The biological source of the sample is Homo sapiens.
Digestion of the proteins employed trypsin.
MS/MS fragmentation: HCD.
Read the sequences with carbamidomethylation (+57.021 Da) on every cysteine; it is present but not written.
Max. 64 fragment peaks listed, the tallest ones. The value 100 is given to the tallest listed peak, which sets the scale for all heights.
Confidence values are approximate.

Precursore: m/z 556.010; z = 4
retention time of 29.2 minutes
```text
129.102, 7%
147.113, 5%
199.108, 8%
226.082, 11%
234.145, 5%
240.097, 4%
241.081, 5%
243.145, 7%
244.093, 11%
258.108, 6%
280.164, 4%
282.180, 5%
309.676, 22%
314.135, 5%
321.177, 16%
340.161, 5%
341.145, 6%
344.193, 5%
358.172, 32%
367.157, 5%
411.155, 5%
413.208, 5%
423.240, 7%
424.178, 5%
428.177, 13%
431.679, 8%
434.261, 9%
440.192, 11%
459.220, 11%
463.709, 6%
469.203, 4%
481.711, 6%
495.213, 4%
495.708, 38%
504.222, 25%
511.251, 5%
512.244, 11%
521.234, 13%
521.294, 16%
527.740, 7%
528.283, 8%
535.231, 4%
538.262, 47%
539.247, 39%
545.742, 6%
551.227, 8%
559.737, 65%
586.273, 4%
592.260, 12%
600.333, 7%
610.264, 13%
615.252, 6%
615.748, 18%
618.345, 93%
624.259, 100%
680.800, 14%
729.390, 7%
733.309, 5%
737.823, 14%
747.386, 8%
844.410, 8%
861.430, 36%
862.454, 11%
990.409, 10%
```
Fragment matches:
147.113: y1
234.145: y2
321.177: y3
434.261: y4
521.294: y5
618.345: y6
309.676: y6++
747.386: y7
861.430: y8
586.273: b4
733.309: b5
367.157: b5++
431.679: b6++
990.409: b7
495.708: b7++
559.737: b8++
624.259: b9++
680.800: b10++
737.823: b11++
535.231: b12+++
129.102: y1-H2O
600.333: y6-H2O
844.410: y8-NH3
551.227: b8-NH3++
615.252: b9-H2O++
615.748: b9-NH3++
226.082: NE-H2O internal
240.097: EQ-H2O internal
244.093: NE internal
258.108: EQ internal
314.135: EPS internal
341.145: NEP internal
428.177: NEPS internal
Sequences that fit:
#1 HREYM(ox)EQQEINEPSLSSK: 0.99
Molecular formula: C92H145N27O35S; Calculated mass: 2220.0117 Da; Explained intensity: 63%; Backbone bonds with an ion: 14 of 17; Organism: Homo sapiens; Residues whose order the peaks leave open: H1-Y4